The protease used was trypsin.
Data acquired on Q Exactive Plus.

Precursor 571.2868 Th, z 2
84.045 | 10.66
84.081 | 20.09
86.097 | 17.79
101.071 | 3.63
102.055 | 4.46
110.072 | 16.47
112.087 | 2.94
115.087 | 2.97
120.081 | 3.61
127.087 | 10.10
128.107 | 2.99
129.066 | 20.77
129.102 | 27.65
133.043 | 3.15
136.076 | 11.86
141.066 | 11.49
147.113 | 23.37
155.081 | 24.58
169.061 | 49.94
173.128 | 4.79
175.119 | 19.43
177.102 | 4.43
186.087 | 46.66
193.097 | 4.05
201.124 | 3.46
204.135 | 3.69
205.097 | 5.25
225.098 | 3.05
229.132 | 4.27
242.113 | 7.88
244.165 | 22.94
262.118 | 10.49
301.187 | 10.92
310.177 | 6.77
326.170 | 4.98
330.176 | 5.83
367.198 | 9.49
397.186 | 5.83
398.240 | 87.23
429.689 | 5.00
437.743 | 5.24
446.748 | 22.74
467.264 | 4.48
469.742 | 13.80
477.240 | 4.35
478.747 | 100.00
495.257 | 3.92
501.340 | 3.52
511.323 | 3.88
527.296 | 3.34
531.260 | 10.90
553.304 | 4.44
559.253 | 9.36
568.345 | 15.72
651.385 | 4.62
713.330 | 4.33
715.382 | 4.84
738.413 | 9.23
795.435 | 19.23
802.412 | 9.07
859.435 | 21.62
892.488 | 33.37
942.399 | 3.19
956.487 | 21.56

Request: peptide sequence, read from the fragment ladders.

The 2+ precursor ion, m/z 571.2868, has neutral mass 1140.559 Da.

With water plus a proton (19.018) as the starting point, the y ladder from the C-terminus reads:
y1 147.113: +128.095 = K
y2 244.165: +97.052 = P
y3 301.187: +57.022 = G
y4 398.240: +97.053 = P
y5 511.323: +113.083 = L/I
y6 568.345: +57.022 = G
y7 715.382: +147.037 = M(+15.99)
y8 802.412: +87.030 = S
y9 859.435: +57.023 = G
y10 956.487: +97.052 = P
What is left from the last y ion to MH+: 185.08 = possibly A + N, or G + Q

These singly charged ions give only part of the sequence: <gap 185.08>PGSM(+15.99)GLPGPK. Leu and Ile weigh the same, so both are written L.

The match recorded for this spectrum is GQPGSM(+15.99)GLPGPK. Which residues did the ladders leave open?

The gap of 185.08 is GQ, calculated 185.080.
Whole peptide: calculated 1140.560 Da, measured 1140.559.

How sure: firm
Labelled peaks: 478.75 y10^2+; 398.24 y4; 169.06 b2-NH3; 186.09 b2; 892.49 y10-CH4SO; 129.10 y1-H2O; 155.08 internal-PG; 147.11 y1; 244.17 y2; 446.75 y10-CH4SO^2+; 859.44 y9; 956.49 y10; 84.08 imm K-NH3; 795.44 y9-CH4SO; 86.10 imm L/I; 568.35 y6; 469.74 y10-H2O^2+; 301.19 y3; 84.05 imm Q-NH3; 127.09 internal-PG-CO; 559.25 internal-PGSM(+15.99)GL; 738.41 y8-CH4SO; 802.41 y8; 242.11 internal-PGS; 715.38 y7; 651.39 y7-CH4SO; 511.32 y5; 101.07 imm Q